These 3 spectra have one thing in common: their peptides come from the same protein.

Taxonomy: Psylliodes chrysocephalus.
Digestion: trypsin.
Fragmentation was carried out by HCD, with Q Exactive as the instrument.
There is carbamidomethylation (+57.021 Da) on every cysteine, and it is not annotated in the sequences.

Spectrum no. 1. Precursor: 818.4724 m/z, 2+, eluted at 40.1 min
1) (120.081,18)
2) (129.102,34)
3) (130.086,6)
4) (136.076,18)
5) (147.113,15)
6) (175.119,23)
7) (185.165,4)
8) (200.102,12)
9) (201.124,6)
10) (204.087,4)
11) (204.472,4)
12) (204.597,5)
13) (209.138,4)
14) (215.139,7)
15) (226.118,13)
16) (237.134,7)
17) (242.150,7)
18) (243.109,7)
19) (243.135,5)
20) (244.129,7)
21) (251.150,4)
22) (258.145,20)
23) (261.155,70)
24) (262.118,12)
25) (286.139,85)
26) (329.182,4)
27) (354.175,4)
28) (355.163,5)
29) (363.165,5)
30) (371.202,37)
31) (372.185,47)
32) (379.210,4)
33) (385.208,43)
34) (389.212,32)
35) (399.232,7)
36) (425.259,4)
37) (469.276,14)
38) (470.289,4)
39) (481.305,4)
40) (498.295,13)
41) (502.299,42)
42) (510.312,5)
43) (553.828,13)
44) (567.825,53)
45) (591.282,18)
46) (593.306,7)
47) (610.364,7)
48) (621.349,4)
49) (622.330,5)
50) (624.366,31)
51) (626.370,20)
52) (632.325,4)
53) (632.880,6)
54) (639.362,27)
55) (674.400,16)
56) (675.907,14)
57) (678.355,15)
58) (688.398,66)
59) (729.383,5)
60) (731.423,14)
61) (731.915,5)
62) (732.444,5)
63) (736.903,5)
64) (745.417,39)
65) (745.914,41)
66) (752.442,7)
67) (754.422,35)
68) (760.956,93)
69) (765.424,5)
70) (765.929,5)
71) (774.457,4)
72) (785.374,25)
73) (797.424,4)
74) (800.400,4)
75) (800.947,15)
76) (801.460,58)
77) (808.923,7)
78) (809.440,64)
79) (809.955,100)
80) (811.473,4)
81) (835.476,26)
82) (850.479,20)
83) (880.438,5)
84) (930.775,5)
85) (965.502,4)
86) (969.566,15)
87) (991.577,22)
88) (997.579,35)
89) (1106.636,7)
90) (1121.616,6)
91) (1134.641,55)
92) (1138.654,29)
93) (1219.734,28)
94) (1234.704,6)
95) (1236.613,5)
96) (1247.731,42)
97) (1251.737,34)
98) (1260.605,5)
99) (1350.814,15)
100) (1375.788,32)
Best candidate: DGLVLFRPVHLQNK
ID confidence: 0.99
Peak labels: 809.955 [precursor-NH3++], 760.956 [y(13)++], 286.139 [b(3)+], 261.155 [y(2)+], 688.398 [b(12)++], 801.460 [b(7)+], 1134.641 [b(10)+], 567.825 [b(10)++], 372.185 [y(3)-NH3+], 385.208 [b(4)+], 502.299 [y(4)+], 1247.731 [b(11)+], 745.914 [b(13)++ 13C], 745.417 [b(13)++], 371.202 [y(3)-H2O+], 997.579 [b(9)+], 1251.737 [y(10)+], 129.102 [y(1)-H2O+], 1375.788 [b(12)+], 389.212 [y(3)+], 624.366 [b(11)++], 1138.654 [y(9)+], 1219.734 [a(11)+], 639.362 [y(5)+], 835.476 [y(7)+], 991.577 [y(8)+], 258.145 [a(3)+], 626.370 [y(10)++], 120.081 [F immonium], 1350.814 [y(11)+], 147.113 [y(1)+], 675.907 [y(11)++], 498.295 [b(5)+], 237.134 [int. VH], 242.150 [int. LQ], 244.129 [y(2)-NH3+], 243.109 [int. QN], 752.442 [y(13)-NH3++], 1121.616 [y(9)-NH3+], 130.086 [y(1)-NH3+], 1234.704 [y(10)-NH3+], 736.903 [b(13)-NH3++], 622.330 [y(5)-NH3+], 732.444 [y(12)++], 379.210 [int. HLQ], 251.150 [int. HL], 209.138 [int. VH-CO]

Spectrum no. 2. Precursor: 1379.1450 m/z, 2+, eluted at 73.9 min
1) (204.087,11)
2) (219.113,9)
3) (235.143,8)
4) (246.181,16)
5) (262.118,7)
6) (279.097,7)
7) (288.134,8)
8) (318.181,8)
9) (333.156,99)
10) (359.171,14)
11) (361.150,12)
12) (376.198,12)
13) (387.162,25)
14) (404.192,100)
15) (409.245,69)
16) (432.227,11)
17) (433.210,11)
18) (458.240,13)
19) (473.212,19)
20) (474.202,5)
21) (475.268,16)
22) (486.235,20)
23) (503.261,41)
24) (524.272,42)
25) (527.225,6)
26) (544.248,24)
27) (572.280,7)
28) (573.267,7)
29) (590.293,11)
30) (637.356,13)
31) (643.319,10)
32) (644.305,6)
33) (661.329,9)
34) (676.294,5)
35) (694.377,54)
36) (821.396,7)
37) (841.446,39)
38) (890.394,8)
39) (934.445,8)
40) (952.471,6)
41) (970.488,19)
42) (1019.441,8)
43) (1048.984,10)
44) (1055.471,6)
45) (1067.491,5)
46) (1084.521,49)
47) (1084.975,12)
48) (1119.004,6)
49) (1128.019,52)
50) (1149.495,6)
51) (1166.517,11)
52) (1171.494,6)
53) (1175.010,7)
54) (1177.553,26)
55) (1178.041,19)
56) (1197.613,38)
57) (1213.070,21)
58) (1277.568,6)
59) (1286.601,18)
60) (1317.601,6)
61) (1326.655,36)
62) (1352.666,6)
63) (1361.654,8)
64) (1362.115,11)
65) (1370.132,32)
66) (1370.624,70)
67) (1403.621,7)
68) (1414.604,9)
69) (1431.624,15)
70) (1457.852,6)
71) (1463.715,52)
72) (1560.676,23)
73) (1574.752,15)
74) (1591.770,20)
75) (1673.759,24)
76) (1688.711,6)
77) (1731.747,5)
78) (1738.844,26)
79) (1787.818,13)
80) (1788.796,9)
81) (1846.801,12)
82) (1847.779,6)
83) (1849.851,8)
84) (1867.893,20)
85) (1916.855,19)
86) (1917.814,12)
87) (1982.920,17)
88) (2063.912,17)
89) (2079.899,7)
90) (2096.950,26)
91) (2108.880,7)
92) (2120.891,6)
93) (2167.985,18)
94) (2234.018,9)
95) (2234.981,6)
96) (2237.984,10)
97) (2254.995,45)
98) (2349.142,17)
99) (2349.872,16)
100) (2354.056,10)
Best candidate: ANFAVSANDEFQHELNEFGLDYVK
ID confidence: 0.99
Peak labels: 404.192 [b(4)+], 333.156 [b(3)+], 1370.624 [precursor-NH3++], 409.245 [y(3)+], 694.377 [y(6)+], 1463.715 [y(12)+], 1128.019 [y(19)++], 1084.521 [y(9)+], 524.272 [y(4)+], 503.261 [b(5)+], 841.446 [y(7)+], 1197.613 [y(10)+], 1326.655 [y(11)+], 1370.132 [precursor-H2O++], 1177.553 [y(20)++], 1738.844 [y(14)+], 2096.950 [y(17)+], 387.162 [b(4)-NH3+], 1673.759 [b(15)+], 1560.676 [b(14)+], 1213.070 [y(21)++], 486.235 [b(5)-NH3+], 1867.893 [y(15)+], 1591.770 [y(13)+], 1916.855 [b(17)+], 970.488 [y(8)+], 2167.985 [y(18)+], 1286.601 [y(22)++], 1982.920 [y(16)+], 2063.912 [b(18)+], 246.181 [y(2)+], 475.268 [a(5)+], 1574.752 [y(13)-NH3+], 1431.624 [b(13)+], 637.356 [y(5)+], 1787.818 [b(16)+], 376.198 [a(4)+], 590.293 [b(6)+], 1166.517 [b(11)+], 432.227 [int. NFAV], 433.210 [int. FGLD], 2237.984 [y(19)-NH3+], 643.319 [b(7)-H2O+], 1048.984 [y(17)++], 219.113 [int. FA], 2234.018 [b(20)+], 1414.604 [b(13)-NH3+], 661.329 [b(7)+], 318.181 [int. FAV], 1019.441 [b(10)+], 934.445 [y(15)++], 890.394 [b(9)+], 262.118 [int. NF], 573.267 [b(6)-NH3+], 1175.010 [b(21)++], 572.280 [b(6)-H2O+], 279.097 [int. DY], 1149.495 [b(11)-NH3+], 644.305 [b(7)-NH3+], 1119.004 [y(19)-H2O++], 952.471 [y(8)-H2O+], 1067.491 [y(9)-NH3+]

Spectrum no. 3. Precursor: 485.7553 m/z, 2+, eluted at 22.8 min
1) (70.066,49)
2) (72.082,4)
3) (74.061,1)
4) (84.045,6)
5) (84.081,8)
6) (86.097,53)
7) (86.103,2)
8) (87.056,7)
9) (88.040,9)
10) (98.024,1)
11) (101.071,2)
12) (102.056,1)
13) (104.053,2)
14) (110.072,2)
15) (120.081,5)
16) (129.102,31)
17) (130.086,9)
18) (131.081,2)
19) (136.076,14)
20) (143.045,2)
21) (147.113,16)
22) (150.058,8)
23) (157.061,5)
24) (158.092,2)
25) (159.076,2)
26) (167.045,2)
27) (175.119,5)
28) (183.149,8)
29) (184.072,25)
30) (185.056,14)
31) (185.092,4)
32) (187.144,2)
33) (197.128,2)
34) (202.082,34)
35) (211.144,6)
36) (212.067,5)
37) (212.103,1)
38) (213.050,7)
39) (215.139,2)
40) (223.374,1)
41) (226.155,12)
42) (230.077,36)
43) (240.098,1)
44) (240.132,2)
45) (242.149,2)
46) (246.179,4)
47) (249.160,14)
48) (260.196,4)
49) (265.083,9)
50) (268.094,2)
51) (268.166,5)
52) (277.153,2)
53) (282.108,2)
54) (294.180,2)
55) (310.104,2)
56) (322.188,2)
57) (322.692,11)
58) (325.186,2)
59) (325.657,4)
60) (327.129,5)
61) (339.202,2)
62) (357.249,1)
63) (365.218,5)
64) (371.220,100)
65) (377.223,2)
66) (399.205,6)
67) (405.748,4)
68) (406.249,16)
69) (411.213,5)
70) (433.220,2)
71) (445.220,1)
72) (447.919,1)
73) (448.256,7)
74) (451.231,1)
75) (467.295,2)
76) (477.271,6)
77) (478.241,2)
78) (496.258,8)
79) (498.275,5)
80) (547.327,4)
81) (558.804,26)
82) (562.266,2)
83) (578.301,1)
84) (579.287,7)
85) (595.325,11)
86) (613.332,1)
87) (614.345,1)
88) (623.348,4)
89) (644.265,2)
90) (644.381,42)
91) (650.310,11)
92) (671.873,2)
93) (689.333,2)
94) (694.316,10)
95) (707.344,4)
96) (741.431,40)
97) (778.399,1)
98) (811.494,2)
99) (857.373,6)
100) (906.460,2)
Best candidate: NDPPVAMVK
ID confidence: 0.99
Peak labels: 371.220 [y(7)++], 70.066 [P immonium], 644.381 [y(6)+], 741.431 [y(7)+], 230.077 [b(2)+], 202.082 [a(2)+], 129.102 [y(1)-H2O+], 147.113 [y(1)+], 322.692 [y(6)++], 595.325 [int. PPVAMV], 88.040 [D immonium], 130.086 [y(1)-NH3+], 84.081 [K-NH3 immonium], 496.258 [int. PPVAM], 448.256 [y(4)+], 87.056 [a(1)+], 213.050 [b(2)-NH3+], 399.205 [int. PVAM], 365.218 [int. PPVA], 212.067 [b(2)-H2O+], 498.275 [int. PVAMV], 268.166 [int. PVA], 327.129 [b(3)+], 547.327 [y(5)+], 246.179 [y(2)+], 72.082 [V immonium], 310.104 [b(3)-NH3+], 104.053 [M immonium], 377.223 [y(3)+], 294.180 [int. PPV], 197.128 [int. PV]

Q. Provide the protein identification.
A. Protein disulfide-isomerase (PSYICH_LOCUS4166, A0A9P0CMB4).

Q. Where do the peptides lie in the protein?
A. NDPPVAMVK (70-78), DGLVLFRPVHLQNK (197-210), ANFAVSANDEFQHELNEFGLDYVK (288-311).

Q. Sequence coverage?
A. The protein has 491 residues and they cover 47 of them (10%).